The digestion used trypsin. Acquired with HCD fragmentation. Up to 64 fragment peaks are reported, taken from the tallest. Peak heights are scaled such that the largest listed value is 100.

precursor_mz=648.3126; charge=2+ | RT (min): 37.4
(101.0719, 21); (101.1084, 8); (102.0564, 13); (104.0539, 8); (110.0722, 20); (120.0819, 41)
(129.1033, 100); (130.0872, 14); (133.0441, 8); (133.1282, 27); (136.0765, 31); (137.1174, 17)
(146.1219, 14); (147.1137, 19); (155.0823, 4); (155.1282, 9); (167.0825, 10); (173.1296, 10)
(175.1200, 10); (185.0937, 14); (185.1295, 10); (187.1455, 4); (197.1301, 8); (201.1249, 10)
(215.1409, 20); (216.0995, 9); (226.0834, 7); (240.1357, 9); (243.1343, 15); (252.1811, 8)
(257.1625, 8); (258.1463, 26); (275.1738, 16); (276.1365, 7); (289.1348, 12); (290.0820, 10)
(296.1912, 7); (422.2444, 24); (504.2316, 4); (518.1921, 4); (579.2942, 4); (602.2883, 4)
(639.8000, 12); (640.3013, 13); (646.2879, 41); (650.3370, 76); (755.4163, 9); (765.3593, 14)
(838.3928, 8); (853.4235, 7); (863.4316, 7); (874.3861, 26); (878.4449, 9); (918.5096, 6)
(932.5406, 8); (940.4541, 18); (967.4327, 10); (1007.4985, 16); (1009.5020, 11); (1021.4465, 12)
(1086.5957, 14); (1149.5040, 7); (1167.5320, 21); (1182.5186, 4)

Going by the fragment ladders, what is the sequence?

Precursor m/z 648.3126 at 2+ works out to 1294.611 Da neutral mass.

y series from the C-terminal end, starting value H2O + H+ (19.018):
y1 147.1137: +128.0959 = K
y2 275.1738: +128.0601 = Q
y3 422.2444: +147.0706 = F
y5 650.3370: +228.0926 = possibly D + L/I, or E + V, or M + P, or N + N
y6 765.3593: +115.0223 = D
y7 878.4449: +113.0856 = L/I
y8 1007.4985: +129.0536 = E
y9 1167.5320: +160.0335 = C(+57.02)
Mass difference, last y ion to MH+: 128.09 = K

b ladder, read from the N-terminal end, beginning with a proton (1.007):
b2 289.1348: +288.1275 = possibly C(+57.02) + K
b? 646.2879: +357.1531 = an unresolved gap
b? 874.3861: +228.0982 = possibly D + L/I, or E + V, or M + P, or N + N
b? 1021.4465: +147.0604 = F
b? 1149.5040: +128.0575 = Q
How far from the last b ion to MH+ minus water? 128.10 = K

So far the sequence reads KC(cam)ELD[228.0982]FQK, with masses in place of the unread parts. Leu and Ile weigh the same, so both are written L.

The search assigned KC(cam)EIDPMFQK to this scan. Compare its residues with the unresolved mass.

228.0982: PM, 228.093 by calculation
Calculated mass 1294.605 Da; observed 1294.611 Da.

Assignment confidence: 0.99
Fragment matches:
101.0719,imm. Q
101.1084,a1
102.0564,imm. E
104.0539,imm. M
120.0819,imm. F
129.1033,y1-H2O
130.0872,y1-NH3
133.0441,imm. C(cam)
147.1137,y1
215.1409,internal EI-CO
243.1343,internal EI
257.1625,y2-H2O
258.1463,y2-NH3
275.1738,y2
276.1365,internal FQ
289.1348,b2
290.0820,internal C(cam)E
422.2444,y3
504.2316,internal PMFQ
518.1921,internal C(cam)EID
639.8000,precursor-NH3 2+
640.3013,precursor-NH3 2+ isotope
646.2879,b5
650.3370,y5
765.3593,y6
874.3861,b7
878.4449,y7
1007.4985,y8
1021.4465,b8
1149.5040,b9
1167.5320,y9